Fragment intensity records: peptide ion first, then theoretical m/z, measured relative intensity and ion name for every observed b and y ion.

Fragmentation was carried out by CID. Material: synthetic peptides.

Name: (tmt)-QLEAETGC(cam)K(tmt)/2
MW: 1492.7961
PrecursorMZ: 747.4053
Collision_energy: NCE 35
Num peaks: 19
347.6914 1 y4²⁺
358.2288 11 b1
376.2757 12 y1
412.2127 2 y5²⁺
447.7313 1 y6²⁺
471.3128 11 b2
536.3064 3 y2
593.3278 8 y3
600.3555 25 b3
671.3926 8 b4
694.3755 100 y4
800.4351 17 b5
823.4181 8 y5
894.4553 25 y6
901.4828 5 b6
958.5043 2 b7
1023.4978 17 y7
1118.5349 4 b8
1136.5819 15 y8

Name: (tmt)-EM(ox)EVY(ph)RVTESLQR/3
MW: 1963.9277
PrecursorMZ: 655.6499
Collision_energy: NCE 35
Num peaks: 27
252.1505 2 y4²⁺
303.1775 10 y2
359.2128 21 b1
367.1956 2 y6²⁺
416.2616 13 y3
494.7803 6 y8²⁺
503.2936 100 y4
506.2482 7 b2
567.2487 31 b6²⁺
616.2952 15 y9²⁺
616.7828 48 b7²⁺
632.3362 37 y5
665.8294 34 y10²⁺
667.3067 7 b8²⁺
730.3507 7 y11²⁺
731.8279 47 b9²⁺
733.3839 55 y6
734.3592 56 b4
775.3440 26 b10²⁺
803.8684 18 y12²⁺
831.8860 15 b11²⁺
832.4523 40 y7
895.9153 58 b12²⁺
977.3889 5 b5
988.5534 2 y8
1231.5831 1 y9
1232.5583 1 b7

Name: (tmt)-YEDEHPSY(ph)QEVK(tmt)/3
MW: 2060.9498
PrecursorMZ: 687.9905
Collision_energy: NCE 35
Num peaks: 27
376.2757 32 y1
393.2336 2 b1
452.2059 11 b5²⁺
475.3441 25 y2
488.2411 1 y5²⁺
500.7323 5 b6²⁺
522.2761 6 b2
531.7571 4 y6²⁺
544.2484 6 b7²⁺
580.2835 100 y7²⁺
604.3867 21 y3
637.3031 68 b3
648.8130 13 y8²⁺
665.7632 12 b8²⁺
713.3343 12 y9²⁺
729.7924 12 b9²⁺
732.4453 18 y4
766.3456 25 b4
770.8478 13 y10²⁺
794.3137 26 b10²⁺
835.3690 3 y11²⁺
843.8480 14 b11²⁺
903.4046 78 b5
975.4750 9 y5
1000.4573 1 b6
1062.5070 6 y6
1159.5598 12 y7

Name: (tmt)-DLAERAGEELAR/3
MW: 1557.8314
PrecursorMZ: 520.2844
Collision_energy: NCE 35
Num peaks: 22
175.1190 14 y1
246.1561 3 y2
345.1971 31 b1
359.2401 27 y3
407.7346 33 b5²⁺
443.2532 7 b6²⁺
451.2462 65 y8²⁺
458.2812 15 b2
471.7639 5 b7²⁺
488.2827 25 y4
529.3184 22 b3
536.2852 33 b8²⁺
551.2860 5 y10²⁺
600.8065 100 b9²⁺
607.8280 61 y11²⁺
617.3253 6 y5
657.3486 73 b10²⁺
658.3609 38 b4
674.3468 26 y6
692.8671 51 b11²⁺
745.3839 28 y7
885.4991 1 b6

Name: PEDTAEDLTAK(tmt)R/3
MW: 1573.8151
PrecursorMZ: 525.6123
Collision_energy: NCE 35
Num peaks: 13
227.1026 6 b2
342.1296 5 b3
409.2765 22 y5²⁺
443.1772 1 b4
466.7899 6 y6²⁺
514.2144 2 b5
531.3113 3 y7²⁺
566.8298 13 y8²⁺
617.3536 13 y9²⁺
643.2570 1 b6
674.8671 100 y10²⁺
739.3884 39 y11²⁺
758.2839 4 b7

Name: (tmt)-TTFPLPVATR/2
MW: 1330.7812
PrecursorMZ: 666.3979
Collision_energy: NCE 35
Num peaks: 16
276.1666 2 y2
331.2179 23 b1
347.2037 3 y3
432.2656 24 b2
543.3250 21 y5
579.3340 51 b3
656.4090 7 y6
676.3867 4 b4
753.4617 100 y7
789.4708 69 b5
886.5236 1 b6
900.5302 37 y8
985.5920 24 b7
1001.5778 54 y9
1056.6292 15 b8
1157.6768 17 b9

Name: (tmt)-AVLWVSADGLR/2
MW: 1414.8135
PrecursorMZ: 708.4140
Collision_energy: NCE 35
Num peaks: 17
301.2073 27 b1
345.2245 100 y3
400.2757 34 b2
460.2514 3 y4
513.3598 39 b3
531.2885 3 y5
618.3206 13 y6
717.3890 12 y7
798.5075 29 b5
885.5396 10 b6
903.4683 28 y8
956.5767 4 b7
1016.5524 28 y9
1071.6036 95 b8
1115.6207 18 y10
1128.6251 7 b9
1241.7091 6 b10

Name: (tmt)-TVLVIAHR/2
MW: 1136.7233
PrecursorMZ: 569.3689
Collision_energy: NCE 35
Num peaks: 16
175.1190 31 y1
312.1779 7 y2
331.2179 30 b1
383.2150 12 y3
404.2636 1 y7²⁺
430.2863 25 b2
482.3131 19 b7²⁺
496.2990 19 y4
543.3704 41 b3
595.3674 22 y5
642.4388 50 b4
708.4515 40 y6
755.5228 50 b5
807.5200 41 y7
826.5599 100 b6
963.6189 32 b7

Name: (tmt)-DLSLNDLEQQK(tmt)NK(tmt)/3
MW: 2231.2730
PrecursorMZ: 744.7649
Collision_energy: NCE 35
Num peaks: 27
345.1971 28 b1
376.2757 13 y1
424.2919 7 y3²⁺
458.2812 13 b2
488.3212 10 y4²⁺
490.3187 16 y2
545.3132 20 b3
552.3505 31 y5²⁺
616.8718 8 y6²⁺
658.3973 11 b4
673.4138 90 y7²⁺
730.9273 10 y8²⁺
772.4402 11 b5
787.9487 18 y9²⁺
844.4908 15 y10²⁺
847.5765 13 y3
871.9881 25 b11²⁺
887.4672 100 b6
929.0095 13 b12²⁺
944.5488 52 y12²⁺
975.6351 8 y4
1000.5513 10 b7
1103.6937 7 y5
1129.5939 23 b8
1232.7363 3 y6
1257.6525 5 b9
1385.7109 3 b10